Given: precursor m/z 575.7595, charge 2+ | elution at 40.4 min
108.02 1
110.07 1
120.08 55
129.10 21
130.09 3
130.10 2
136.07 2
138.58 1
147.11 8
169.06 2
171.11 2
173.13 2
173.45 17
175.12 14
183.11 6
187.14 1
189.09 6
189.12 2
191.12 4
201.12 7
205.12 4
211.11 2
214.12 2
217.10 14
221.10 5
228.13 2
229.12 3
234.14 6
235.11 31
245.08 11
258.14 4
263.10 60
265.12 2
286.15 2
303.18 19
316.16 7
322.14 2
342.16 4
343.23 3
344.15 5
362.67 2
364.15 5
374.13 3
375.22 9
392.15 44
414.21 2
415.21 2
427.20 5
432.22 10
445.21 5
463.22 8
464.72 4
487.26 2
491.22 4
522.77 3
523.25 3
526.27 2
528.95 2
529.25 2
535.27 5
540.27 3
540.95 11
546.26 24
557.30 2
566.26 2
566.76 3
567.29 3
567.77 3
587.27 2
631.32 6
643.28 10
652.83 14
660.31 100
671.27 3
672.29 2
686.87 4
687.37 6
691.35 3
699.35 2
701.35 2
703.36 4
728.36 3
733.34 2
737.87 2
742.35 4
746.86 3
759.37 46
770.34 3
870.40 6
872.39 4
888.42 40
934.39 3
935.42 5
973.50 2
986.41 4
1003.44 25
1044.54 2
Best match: FDEVNNEQR [firm, 99%]
Theoretical neutral mass: 1149.5051 Da
Precursor mass error: -0.5 ppm
Matched intensity: 67%
Bonds covered: 8 of 8
Measured neutral mass: 1149.504 Da
Order not fixed by the main ion series: none
Matched peaks: 175.12 = y1, 303.18 = y2, 432.22 = y3, 546.26 = y4, 660.31 = y5, 759.37 = y6, 888.42 = y7, 1003.44 = y8, 263.10 = b2, 392.15 = b3, 491.22 = b4, 286.15 = y2-NH3, 414.21 = y3-H2O, 265.12 = y4-NH3^2, 643.28 = y5-NH3, 322.14 = y5-NH3^2, 742.35 = y6-NH3, 870.40 = y7-H2O, 986.41 = y8-NH3, 374.13 = b3-H2O, 235.11 = a2, 364.15 = a3, 463.22 = a4, 566.76 = precursor-H2O^2, 201.12 = int EV-CO, 211.11 = int EV-H2O, 214.12 = int VN, 229.12 = int EV, 245.08 = int DE, 344.15 = int DEV, 120.08 = immonium F

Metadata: Experimental condition: material: cell lysate; treatment: vehicle (DMSO); time: 4 h. Digested with trypsin. Data were collected on Orbitrap Fusion.